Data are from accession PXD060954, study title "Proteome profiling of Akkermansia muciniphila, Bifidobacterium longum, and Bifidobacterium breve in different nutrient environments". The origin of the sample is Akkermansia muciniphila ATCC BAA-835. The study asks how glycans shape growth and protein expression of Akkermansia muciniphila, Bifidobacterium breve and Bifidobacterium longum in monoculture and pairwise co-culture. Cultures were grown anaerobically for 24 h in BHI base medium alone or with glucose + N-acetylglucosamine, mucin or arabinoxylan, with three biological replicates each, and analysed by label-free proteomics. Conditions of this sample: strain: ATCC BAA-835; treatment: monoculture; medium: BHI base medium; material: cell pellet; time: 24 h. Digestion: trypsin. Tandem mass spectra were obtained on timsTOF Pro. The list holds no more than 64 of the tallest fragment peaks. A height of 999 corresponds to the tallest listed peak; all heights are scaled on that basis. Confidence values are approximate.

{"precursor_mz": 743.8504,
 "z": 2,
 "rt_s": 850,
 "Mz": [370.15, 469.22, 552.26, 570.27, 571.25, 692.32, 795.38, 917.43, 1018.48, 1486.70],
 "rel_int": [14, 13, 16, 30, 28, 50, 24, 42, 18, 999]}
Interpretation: none found
Neutral mass: 1485.686 Da